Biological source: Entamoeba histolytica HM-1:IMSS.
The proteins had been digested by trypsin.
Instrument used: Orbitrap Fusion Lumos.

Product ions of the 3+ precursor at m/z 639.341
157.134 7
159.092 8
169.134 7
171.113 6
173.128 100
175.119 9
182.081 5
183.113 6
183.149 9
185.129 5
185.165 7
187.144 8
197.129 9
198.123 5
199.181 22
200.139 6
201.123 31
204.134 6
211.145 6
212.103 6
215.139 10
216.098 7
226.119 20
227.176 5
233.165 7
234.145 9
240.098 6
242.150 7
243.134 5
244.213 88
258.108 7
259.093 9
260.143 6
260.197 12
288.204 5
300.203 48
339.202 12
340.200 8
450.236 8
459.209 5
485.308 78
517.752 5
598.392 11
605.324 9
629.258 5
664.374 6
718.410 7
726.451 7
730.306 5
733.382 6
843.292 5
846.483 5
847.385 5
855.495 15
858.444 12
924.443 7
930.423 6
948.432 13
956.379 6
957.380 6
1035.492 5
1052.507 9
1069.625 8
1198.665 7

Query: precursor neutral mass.
The m/z less the proton mass (1.00728), all multiplied by 3, is 1915.001 Da.

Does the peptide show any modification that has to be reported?
No, there is none to report.

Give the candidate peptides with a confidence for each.
SLEEMKETIEQIPQLK - very strong

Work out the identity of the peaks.
mz,ion
173.128,a2
485.308,y4
201.123,b2
855.495,y7
948.432,b8
339.202,internal QIP
858.444,y14(2+)
260.197,y2
598.392,y5
1069.625,y9
726.451,y6
1198.665,y10
183.113,b2-18
930.423,b8-18
847.385,b7
459.209,b4

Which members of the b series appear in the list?
b2, b4, b7 and b8.

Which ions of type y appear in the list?
y2, y4, y5, y6, y7, y9, y10 and y14.

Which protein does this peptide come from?
Sec1 family protein (EHI_160900, A0A8U0WPJ0), residues 294 to 309 (shared; other genes: 1).